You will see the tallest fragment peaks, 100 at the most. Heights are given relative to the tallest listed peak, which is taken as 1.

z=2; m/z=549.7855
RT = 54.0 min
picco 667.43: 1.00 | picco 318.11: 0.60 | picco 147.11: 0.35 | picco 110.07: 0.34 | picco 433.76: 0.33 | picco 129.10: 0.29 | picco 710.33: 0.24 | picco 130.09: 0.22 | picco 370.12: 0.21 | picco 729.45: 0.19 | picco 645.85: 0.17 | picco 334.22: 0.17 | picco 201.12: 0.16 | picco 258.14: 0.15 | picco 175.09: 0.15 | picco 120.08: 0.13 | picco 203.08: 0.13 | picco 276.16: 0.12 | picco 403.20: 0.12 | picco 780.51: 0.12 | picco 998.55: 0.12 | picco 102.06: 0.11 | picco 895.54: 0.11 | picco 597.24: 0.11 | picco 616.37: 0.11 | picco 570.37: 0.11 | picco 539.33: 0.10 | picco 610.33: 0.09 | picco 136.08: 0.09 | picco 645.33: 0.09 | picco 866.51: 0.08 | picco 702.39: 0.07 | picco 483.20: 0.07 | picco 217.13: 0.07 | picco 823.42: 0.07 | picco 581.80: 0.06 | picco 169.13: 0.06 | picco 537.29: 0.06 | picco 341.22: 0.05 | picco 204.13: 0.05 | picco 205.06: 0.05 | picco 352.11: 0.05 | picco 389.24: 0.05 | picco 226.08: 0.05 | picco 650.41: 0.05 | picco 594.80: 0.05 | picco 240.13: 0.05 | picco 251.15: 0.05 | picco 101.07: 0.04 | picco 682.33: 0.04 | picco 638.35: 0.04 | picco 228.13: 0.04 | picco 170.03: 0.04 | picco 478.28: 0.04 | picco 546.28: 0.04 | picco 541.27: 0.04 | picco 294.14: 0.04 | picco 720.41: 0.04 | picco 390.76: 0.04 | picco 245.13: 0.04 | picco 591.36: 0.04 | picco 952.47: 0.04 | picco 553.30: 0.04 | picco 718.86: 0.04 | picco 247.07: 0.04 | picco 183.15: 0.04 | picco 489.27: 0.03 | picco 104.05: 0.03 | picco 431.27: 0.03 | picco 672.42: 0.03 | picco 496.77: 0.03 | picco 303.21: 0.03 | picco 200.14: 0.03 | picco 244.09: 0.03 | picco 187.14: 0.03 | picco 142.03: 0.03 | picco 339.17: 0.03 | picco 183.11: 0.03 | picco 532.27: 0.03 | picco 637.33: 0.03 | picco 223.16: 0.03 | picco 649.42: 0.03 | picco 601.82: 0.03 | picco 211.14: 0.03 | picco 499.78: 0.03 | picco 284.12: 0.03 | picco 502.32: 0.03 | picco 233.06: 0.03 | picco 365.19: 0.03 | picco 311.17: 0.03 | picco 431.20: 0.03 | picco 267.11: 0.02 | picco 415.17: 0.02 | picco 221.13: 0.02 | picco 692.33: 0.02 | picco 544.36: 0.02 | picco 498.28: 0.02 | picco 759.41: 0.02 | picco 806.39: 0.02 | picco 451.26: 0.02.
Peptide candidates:
1. CEHLNLLEK | 99%
PTMs: none
Molecular formula: C47H79N13O15S
Calculated monoisotopic mass: 1097.5539 Da
Cleavages seen: 8 of 8
Order taken from the database: none
Labelled peaks: y1 +K 147.11 | y2 +E 276.16 | y3 +L 389.24 | y4 +L 502.32 | y5 +N 616.37 | y6 +L 729.45 | y7 +H 866.51 | y7++ 433.76 | y8++ +E 498.28 | b2 +CE 233.06 | b3 +H 370.12 | b4 +L 483.20 | b5 +N 597.24 | b6 +L 710.33 | b7 +L 823.42 | b8 +E 952.47 | y1-H2O 129.10 | y1-NH3 130.09 | y2-H2O 258.14 | y8-H2O++ 489.27 | b3-H2O 352.11 | b7-NH3 806.39 | b7-H2O++ 403.20 | a2 205.06 | a6 682.33 | precursor-NH3++ 541.27 | LNL internal 341.22 | HLNL internal 478.28 | imm. E 102.06 | imm. H 110.07

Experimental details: The sample comes from Mus musculus. Sample details: strain: C57BL/10J; extract: SDS lysate, MED FASP LysC and trypsin digest. Cleaved with trypsin. The instrument in this experiment was Q Exactive HF; ions were fragmented by HCD.